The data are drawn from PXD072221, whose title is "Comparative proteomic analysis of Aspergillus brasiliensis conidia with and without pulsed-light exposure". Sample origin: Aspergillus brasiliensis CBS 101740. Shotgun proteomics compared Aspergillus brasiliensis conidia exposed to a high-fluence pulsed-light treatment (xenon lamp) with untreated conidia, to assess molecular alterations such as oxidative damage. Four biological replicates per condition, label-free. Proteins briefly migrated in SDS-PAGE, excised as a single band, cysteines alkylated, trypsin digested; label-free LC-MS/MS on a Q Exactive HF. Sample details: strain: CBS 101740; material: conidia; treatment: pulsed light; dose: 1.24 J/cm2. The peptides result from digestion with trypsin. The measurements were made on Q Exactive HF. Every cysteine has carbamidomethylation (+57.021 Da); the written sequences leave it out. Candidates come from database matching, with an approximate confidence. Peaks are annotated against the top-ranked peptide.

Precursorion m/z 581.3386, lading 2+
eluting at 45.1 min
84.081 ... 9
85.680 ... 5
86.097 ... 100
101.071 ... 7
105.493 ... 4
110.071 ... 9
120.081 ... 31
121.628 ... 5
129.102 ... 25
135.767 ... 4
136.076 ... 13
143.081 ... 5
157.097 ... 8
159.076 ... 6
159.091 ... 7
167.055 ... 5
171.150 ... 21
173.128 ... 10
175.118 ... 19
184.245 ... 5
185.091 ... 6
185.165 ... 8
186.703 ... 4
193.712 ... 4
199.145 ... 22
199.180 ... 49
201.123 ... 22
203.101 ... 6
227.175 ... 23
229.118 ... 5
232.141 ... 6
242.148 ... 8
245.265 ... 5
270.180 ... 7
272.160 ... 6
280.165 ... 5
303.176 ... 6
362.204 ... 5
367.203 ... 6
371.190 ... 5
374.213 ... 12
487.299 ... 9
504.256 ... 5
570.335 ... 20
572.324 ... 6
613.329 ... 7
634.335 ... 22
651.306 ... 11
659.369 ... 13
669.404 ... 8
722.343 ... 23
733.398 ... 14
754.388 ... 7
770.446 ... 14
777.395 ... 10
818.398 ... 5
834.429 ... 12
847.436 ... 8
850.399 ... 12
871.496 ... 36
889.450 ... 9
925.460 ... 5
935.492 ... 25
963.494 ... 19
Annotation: y1 +R = 175.12 | y2 +G = 232.14 | y3 +A = 303.18 | y4 +A = 374.21 | y5 +L = 487.30 | y6 +M[Oxidation] = 634.34 | y7 +V = 733.40 | y7(2+) = 367.20 | y9 +TT = 935.49 | b2 +LL = 227.18 | y6-CH4SO = 570.34 | y7-CH4SO = 669.40 | y9-CH4SO = 871.50 | b7-H2O = 770.45 | a2 = 199.18 | parent-H2O(2+) = 572.32 | immonium L/I = 86.10
Sequence: LLTTVM[Oxidation]LAAGR
Probability correct: 0.99
Monoisotopic mass: 1160.6587 Da | Intensity explained: 46% | Protein: Short-chain dehydrogenase (ASPBRDRAFT_163630, A0A1L9U3Z2) | Location: 248-258 | Taxon: Aspergillus brasiliensis